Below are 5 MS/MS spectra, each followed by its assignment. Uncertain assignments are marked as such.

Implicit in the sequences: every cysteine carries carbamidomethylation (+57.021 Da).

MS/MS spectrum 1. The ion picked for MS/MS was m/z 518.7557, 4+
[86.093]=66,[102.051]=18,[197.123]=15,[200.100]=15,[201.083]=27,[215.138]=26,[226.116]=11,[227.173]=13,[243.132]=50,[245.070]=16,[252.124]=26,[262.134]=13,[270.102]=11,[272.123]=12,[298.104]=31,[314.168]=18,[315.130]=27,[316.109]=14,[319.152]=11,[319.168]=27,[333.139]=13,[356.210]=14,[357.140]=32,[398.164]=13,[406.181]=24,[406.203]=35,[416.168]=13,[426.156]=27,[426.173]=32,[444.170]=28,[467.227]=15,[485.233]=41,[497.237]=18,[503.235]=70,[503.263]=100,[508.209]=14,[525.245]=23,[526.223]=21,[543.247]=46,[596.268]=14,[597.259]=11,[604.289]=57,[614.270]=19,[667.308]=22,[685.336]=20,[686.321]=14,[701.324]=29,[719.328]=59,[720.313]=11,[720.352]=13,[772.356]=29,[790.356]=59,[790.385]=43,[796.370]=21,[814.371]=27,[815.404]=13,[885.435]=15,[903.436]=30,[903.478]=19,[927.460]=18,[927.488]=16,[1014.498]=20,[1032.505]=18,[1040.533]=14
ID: EDAQVAAEILEIADTPSGDK
Confidence: 0.99
Peak identities: 262.134 [y2 +DK], 319.168 [y3 +G], 406.203 [y4 +S], 503.235 [y5 +P], 252.124 [y5++], 604.289 [y6 +T], 719.328 [y7 +D], 790.356 [y8 +A], 903.436 [y9 +I], 1032.505 [y10 +E], 245.070 [b2 +ED], 316.109 [b3 +A], 444.170 [b4 +Q], 543.247 [b5 +V], 614.270 [b6 +A], 685.336 [b7 +A], 814.371 [b8 +E], 927.460 [b9 +I], 1040.533 [b10 +L], 485.233 [y5-H2O], 701.324 [y7-H2O], 772.356 [y8-H2O], 885.435 [y9-H2O], 1014.498 [y10-H2O], 298.104 [b3-H2O], 426.156 [b4-H2O], 525.245 [b5-H2O], 526.223 [b5-NH3], 596.268 [b6-H2O], 597.259 [b6-NH3], 667.308 [b7-H2O], 796.370 [b8-H2O], 200.100 [internal AQ], 201.083 [internal AE], 215.138 [internal EI-CO], 227.173 [internal IL], 243.132 [internal EI], 272.123 [internal AAE], 314.168 [internal AEI], 315.130 [internal DAQ], 357.140 [internal PSGD]

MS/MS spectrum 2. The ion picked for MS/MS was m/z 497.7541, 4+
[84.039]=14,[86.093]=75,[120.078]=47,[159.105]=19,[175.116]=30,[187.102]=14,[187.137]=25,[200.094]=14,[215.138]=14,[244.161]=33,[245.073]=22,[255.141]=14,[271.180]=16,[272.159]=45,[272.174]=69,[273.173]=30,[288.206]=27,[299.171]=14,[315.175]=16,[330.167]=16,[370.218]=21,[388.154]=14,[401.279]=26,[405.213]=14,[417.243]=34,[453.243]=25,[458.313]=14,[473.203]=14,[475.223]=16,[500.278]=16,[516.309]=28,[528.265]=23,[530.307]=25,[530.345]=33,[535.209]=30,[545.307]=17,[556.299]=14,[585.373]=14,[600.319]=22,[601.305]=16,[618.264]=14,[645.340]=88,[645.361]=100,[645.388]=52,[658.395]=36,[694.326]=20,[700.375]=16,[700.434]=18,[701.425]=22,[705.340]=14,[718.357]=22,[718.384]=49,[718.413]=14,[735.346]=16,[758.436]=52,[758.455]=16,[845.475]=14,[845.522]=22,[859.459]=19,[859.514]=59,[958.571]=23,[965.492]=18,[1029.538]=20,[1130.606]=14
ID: DAMLELNASNDRGIDVVR
Confidence: 0.80
Competing matches: none of these (0.20)
Peak identities: 175.116 [y1 +R], 187.137 [y3++ +VV], 658.395 [y6 +GID], 272.174 [y7+++ +R], 1130.606 [y10 +SND], 601.305 [y11++ +A], 694.326 [b13++]

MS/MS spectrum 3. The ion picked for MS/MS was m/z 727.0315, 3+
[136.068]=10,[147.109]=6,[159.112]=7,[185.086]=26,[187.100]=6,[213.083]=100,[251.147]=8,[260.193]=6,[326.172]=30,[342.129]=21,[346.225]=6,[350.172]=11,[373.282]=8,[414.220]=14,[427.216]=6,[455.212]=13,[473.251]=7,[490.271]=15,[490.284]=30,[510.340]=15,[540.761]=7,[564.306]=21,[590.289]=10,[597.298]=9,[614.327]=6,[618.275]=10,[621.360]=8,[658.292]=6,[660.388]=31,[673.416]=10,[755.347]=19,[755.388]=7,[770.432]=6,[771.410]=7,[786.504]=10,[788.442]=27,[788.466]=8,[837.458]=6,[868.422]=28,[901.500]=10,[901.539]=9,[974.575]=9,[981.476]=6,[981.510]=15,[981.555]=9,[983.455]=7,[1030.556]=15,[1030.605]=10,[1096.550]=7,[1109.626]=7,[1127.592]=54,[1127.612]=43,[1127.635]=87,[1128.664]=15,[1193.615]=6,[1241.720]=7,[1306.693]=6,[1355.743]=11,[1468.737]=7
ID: SVYITFSDYESVQGLPAFR
Confidence: 0.90
Peak identities: 490.271 [y4], 660.388 [y6 +GL], 788.442 [y7 +Q], 974.575 [y9 +SV], 1468.737 [y13], 350.172 [b3 +SVY], 564.306 [b5 +IT], 473.251 [y4-NH3], 771.410 [y7-NH3], 159.112 [a2]

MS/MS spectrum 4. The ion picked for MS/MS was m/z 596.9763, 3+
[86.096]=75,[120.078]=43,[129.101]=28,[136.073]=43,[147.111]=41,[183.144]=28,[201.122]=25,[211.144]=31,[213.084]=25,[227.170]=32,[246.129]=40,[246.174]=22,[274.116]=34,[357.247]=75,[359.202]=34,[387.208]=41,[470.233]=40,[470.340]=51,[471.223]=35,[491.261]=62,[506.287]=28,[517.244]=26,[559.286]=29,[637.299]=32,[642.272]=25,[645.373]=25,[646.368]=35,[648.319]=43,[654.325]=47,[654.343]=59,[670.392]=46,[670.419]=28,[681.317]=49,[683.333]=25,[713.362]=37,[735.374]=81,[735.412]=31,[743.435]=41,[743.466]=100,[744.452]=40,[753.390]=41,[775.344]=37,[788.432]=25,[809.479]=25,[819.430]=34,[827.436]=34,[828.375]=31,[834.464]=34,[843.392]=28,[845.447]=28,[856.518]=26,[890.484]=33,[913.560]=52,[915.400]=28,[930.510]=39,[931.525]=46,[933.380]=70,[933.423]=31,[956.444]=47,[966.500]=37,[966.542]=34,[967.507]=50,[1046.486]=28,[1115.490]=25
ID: CIKDEETGLCLLPLK
Confidence: 0.95
Peak identities: 147.111 [y1 +K], 357.247 [y3 +PL], 470.340 [y4 +L], 743.435 [y6 +CL], 856.518 [y7 +L], 913.560 [y8 +G], 274.116 [b2 +CI], 517.244 [b4 +KD], 775.344 [b6 +EE], 933.380 [b8 +TG], 1046.486 [b9 +L], 129.101 [y1-H2O], 915.400 [b8-H2O], 246.129 [a2], 387.208 [internal LCL], 86.096 [L/I immonium]

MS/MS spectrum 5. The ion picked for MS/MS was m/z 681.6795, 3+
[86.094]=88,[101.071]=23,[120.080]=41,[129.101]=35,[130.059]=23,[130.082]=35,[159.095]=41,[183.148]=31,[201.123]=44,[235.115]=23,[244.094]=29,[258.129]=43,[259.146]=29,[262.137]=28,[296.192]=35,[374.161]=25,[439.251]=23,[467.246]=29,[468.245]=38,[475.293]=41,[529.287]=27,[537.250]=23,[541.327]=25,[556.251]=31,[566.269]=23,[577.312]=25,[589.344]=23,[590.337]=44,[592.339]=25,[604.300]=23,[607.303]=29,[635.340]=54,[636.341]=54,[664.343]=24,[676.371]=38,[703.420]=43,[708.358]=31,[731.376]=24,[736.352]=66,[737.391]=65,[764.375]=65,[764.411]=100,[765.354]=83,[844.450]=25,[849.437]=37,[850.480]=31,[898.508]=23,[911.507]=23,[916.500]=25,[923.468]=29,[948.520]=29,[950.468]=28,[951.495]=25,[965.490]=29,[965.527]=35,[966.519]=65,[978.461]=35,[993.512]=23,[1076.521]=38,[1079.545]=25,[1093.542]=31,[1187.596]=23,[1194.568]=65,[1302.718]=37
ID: RFYPAEWQDFLDSLQK
Confidence: 0.98
Peak identities: 475.293 [y4], 590.337 [y5 +D], 703.420 [y6 +L], 850.480 [y7 +F], 965.490 [y8 +D], 1093.542 [y9 +Q], 467.246 [b3 +RFY], 635.340 [b5 +PA], 764.375 [b6 +E], 950.468 [b7 +W], 129.101 [y1-H2O], 130.082 [y1-NH3], 1076.521 [y9-NH3], 731.376 [y12-H2O++], 439.251 [a3], 86.094 [L/I immonium], 101.071 [Q immonium], 120.080 [F immonium], 159.095 [W immonium]

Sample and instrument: In terms of species, the sample is from Homo sapiens. Protein cleavage by trypsin. Spectra were acquired on TripleTOF 5600.